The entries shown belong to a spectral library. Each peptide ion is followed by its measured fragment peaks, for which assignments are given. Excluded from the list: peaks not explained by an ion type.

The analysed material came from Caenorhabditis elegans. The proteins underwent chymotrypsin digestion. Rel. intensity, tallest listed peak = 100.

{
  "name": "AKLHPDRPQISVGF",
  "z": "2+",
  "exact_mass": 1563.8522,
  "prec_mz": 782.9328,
  "m_z": [166.086, 200.139, 223.107, 295.213, 313.223, 339.203, 369.188, 379.245, 422.288, 432.272, 450.283, 594.303, 662.881, 671.887, 903.504, 1115.584, 1225.682, 1243.691, 1252.643, 1365.729],
  "I": [9, 10, 7, 11, 7, 4, 7, 7, 19, 4, 17, 4, 3, 3, 11, 100, 4, 8, 17, 5],
  "ion": ["y1", "b2", "y2", "b3-18", "b3", "internal PQI", "internal PDR", "internal KLH", "a4", "b4-18", "b4", "internal PDRPQ", "b12-18(2+)", "b12(2+)", "y8", "y10", "b11-18", "b11", "y11", "y12"]
}
Match confidence: very high